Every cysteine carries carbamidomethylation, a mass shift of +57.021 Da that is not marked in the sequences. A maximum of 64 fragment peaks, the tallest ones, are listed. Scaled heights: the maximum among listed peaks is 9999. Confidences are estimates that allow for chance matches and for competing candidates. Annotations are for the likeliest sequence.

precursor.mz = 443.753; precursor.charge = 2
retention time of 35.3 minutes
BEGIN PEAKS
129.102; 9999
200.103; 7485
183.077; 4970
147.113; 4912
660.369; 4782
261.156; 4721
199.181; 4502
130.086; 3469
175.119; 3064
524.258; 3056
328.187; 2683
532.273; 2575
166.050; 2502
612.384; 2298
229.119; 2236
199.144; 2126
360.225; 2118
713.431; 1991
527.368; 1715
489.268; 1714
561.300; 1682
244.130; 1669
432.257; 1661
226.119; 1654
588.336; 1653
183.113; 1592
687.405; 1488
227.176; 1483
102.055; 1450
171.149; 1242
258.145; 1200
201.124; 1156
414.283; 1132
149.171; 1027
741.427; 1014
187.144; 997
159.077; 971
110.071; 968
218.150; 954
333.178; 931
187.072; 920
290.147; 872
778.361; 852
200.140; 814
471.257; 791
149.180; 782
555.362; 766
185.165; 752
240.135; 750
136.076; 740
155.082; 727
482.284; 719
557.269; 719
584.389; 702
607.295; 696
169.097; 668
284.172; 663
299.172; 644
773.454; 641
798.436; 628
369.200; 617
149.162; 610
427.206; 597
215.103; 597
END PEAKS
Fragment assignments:
m/z 147.113: y1 +K
m/z 261.156: y2 +N
m/z 360.225: y3 +V
m/z 489.268: y4 +E
m/z 588.336: y5 +V
m/z 687.405: y6 +V
m/z 200.103: b2 +AQ
m/z 299.172: b3 +V
m/z 129.102: y1-H2O
m/z 130.086: y1-NH3
m/z 244.130: y2-NH3
m/z 471.257: y4-H2O
m/z 798.436: y7-NH3
m/z 183.077: b2-NH3
m/z 328.187: internal-VVE
m/z 102.055: immonium E
Putative peptide: AQVVEVNK 0.99
Modified residues: none
Theoretical neutral mass: 885.4920 Da
Share of listed intensity explained: 43%
Bond coverage: 6 of 7
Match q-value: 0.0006
From protein: 4-hydroxy-3-methylbut-2-enyl diphosphate reductase (ispH, Q8RI52)
Location: 785-792
Protein's organism: Fusobacterium nucleatum
Precursor neutral mass: 885.491 Da

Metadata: The sample was sourced from Fusobacterium nucleatum subsp. nucleatum ATCC 23726. Sample conditions: strain: ATCC 23726; material: cells; genome: NZ_CP028109.1. The proteins underwent trypsin digestion. Instrument and fragmentation method: Orbitrap Fusion, HCD.